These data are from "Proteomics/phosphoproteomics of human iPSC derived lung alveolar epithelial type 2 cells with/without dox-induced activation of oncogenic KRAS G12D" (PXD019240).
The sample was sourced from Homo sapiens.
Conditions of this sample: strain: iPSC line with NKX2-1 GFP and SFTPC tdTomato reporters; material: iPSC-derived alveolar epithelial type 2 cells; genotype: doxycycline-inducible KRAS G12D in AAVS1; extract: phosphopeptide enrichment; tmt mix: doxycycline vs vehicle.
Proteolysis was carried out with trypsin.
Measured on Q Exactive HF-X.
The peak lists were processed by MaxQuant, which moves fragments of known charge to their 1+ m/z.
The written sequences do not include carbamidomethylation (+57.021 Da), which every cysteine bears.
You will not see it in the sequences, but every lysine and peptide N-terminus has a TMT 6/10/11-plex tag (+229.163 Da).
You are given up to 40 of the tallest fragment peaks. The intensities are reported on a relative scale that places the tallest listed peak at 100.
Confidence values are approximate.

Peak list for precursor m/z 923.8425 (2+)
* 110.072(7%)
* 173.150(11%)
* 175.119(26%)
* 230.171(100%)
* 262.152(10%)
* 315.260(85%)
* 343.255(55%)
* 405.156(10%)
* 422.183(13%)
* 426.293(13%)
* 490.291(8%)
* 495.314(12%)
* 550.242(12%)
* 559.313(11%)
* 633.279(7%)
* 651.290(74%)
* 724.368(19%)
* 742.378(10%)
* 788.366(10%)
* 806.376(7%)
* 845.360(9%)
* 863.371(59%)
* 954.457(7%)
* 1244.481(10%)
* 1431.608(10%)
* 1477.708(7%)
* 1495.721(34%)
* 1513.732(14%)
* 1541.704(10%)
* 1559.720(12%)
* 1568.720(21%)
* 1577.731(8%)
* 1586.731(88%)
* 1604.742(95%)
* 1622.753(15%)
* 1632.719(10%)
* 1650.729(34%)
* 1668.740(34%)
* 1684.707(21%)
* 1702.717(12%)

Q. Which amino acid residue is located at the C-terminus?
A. Residue: arginine (R).

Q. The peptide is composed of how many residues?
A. 12 residues long.

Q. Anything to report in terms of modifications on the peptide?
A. Yes, this peptide has oxidation on M2, phosphorylation on S3 and phosphorylation on S5.

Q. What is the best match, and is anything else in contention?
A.
1. IM(ox)S(ph)CS(ph)PDTQCSR, probability 0.98

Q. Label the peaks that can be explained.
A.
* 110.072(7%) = unassigned
* 173.150(11%) = unassigned
* 175.119(26%) = y1
* 230.171(100%) = intact tag
* 262.152(10%) = y2
* 315.260(85%) = a1
* 343.255(55%) = b1
* 405.156(10%) = y3-NH3
* 422.183(13%) = y3
* 426.293(13%) = b2-CH4SO
* 490.291(8%) = b2
* 495.314(12%) = unassigned
* 550.242(12%) = y4
* 559.313(11%) = b3-H3PO4
* 633.279(7%) = y5-H2O
* 651.290(74%) = y5
* 724.368(19%) = unassigned
* 742.378(10%) = unassigned
* 788.366(10%) = unassigned
* 806.376(7%) = unassigned
* 845.360(9%) = y7-H2O
* 863.371(59%) = y7
* 954.457(7%) = unassigned
* 1244.481(10%) = unassigned
* 1431.608(10%) = unassigned
* 1477.708(7%) = unassigned
* 1495.721(34%) = unassigned
* 1513.732(14%) = unassigned
* 1541.704(10%) = unassigned
* 1559.720(12%) = unassigned
* 1568.720(21%) = unassigned
* 1577.731(8%) = unassigned
* 1586.731(88%) = unassigned
* 1604.742(95%) = unassigned
* 1622.753(15%) = unassigned
* 1632.719(10%) = unassigned
* 1650.729(34%) = unassigned
* 1668.740(34%) = unassigned
* 1684.707(21%) = unassigned
* 1702.717(12%) = unassigned